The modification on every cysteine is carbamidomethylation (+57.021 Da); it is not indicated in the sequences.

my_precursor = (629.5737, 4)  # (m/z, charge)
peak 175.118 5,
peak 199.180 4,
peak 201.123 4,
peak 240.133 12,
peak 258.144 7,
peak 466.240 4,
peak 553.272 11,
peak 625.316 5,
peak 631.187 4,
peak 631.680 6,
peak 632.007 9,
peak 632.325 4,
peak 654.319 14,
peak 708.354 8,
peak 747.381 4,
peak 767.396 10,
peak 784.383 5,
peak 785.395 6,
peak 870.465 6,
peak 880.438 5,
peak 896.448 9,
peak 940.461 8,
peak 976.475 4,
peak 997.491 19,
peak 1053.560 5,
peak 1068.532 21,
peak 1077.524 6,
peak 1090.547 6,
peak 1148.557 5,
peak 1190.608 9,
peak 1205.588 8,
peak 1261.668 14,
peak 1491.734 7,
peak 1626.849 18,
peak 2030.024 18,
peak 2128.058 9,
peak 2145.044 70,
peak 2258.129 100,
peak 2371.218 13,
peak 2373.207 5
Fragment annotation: y1 175.12 | int(SI) 201.12 | b3-18 240.13 | b3 258.14 | y4 466.24 | y5 553.27 | parent-17^4+ 625.32 | y6 654.32 | y7 767.40 | y8 896.45 | y9 997.49 | y10 1068.53 | y11 1205.59 | y18 2030.02 | y19 2145.04 | y20 2258.13 | y21 2371.22
Interpretation: GSILDAMRPQQLHATEITSSGFR [99%]
Precursor error: +0.3 ppm
Share of listed intensity explained: 68%
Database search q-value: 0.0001
Taxon: Homo sapiens
Neutral mass: 2514.266 Da
Order not fixed by the main ion series: G1-S2, A6-L12, S20-F22

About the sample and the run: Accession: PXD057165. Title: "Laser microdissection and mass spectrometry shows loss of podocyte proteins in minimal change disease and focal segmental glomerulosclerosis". Biological source: Homo sapiens. Experimental condition: material: kidney glomeruli (laser-microdissected, FFPE biopsy); clinical group: membranous nephropathy. For digestion, trypsin was used. Acquired on Q Exactive.